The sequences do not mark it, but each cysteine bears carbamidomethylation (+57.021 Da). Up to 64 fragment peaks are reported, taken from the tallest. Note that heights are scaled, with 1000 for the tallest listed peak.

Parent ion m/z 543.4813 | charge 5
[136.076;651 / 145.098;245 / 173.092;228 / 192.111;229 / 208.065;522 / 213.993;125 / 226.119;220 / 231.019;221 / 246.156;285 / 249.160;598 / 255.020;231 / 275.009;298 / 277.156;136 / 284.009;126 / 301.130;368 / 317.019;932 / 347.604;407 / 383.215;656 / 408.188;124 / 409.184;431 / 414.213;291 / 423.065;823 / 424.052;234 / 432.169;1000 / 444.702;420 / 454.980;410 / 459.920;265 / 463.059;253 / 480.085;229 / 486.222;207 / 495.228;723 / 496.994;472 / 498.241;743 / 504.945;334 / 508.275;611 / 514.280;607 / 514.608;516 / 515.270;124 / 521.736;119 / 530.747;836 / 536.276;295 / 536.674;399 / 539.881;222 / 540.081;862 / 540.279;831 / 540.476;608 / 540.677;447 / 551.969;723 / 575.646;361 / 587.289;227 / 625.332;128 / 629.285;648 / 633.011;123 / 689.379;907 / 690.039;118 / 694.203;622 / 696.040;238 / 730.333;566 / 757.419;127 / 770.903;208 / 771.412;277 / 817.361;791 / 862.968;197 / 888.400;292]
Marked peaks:
246.16: y_2
383.22: y_3
192.11: y_3++
498.24: y_4
629.29: y_5
730.33: y_6
817.36: y_7
409.18: y_7++
888.40: y_8
444.70: y_8++
495.23: y_9++
530.75: y_10++
587.29: y_11++
625.33: b_11++
689.38: b_12++
459.92: b_12+++
770.90: b_13++
514.28: b_13+++
551.97: b_14+++
862.97: b_15++
575.65: b_15+++
633.01: b_17+++
486.22: y_9-H2O++
521.74: y_10-H2O++
539.88: p-H2O^5
540.08: p-NH3^5
145.10: internal AT-CO
173.09: internal AT
249.16: internal YL-CO
277.16: internal YL
136.08: imm. Y
540.28: p-NH3^5 isotope
540.48: p-NH3^5 2nd isotope
540.68: p-NH3^5 3rd isotope
771.41: b_13++ isotope
Sequences that fit:
#1 SQKRPSQRHGSKYLATASTMDHAR: firm, 99%
Modifications: none; Formula: C112H185N41O36S; Theoretical neutral mass: 2712.3627 Da; Precursor error: +2.7 ppm; Cleavages seen: 12 of 23; Protein: Myelin basic protein (MBP, P02686); Species: Homo sapiens; Neutral mass: 2712.370 Da; Stretches of unproven order: S1-S11, A23-R24

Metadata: Material from Homo sapiens was analysed. Which fragmentation method? HCD.